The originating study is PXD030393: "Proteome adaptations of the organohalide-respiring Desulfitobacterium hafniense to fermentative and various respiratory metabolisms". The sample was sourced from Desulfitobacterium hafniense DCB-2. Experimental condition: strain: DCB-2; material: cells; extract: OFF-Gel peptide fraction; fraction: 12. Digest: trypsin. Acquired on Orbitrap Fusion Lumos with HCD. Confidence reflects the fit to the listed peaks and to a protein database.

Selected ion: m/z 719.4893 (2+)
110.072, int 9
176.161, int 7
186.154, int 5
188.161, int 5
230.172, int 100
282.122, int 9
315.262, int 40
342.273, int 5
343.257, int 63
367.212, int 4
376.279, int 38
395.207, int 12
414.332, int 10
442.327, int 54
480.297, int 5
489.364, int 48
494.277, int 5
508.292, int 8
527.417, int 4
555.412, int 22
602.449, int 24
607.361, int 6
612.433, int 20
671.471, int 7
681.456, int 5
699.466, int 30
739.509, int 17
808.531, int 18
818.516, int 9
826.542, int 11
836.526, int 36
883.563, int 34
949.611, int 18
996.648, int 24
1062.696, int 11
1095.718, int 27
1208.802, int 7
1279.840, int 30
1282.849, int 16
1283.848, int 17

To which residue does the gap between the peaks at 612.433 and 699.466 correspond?
That is a gap of 87.033, so it matches serine (S) (residue mass 87.032).

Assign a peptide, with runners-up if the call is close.
[+229.1629]-IVIGSHILK[+229.1629] (99%)

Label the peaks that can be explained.
110.07  imm H
230.17  cleaved tag
282.12  int GSH
315.26  a1
343.26  b1
376.28  y1
395.21  int IGSH
414.33  a2
442.33  b2
489.36  y2
527.42  a3
555.41  b3
602.45  y3
612.43  b4
671.47  a5
681.46  b5-H2O
699.47  b5
739.51  y4
808.53  y5-H2O
818.52  b6-H2O
826.54  y5
836.53  b6
883.56  y6
949.61  b7
996.65  y7
1062.70  b8
1095.72  y8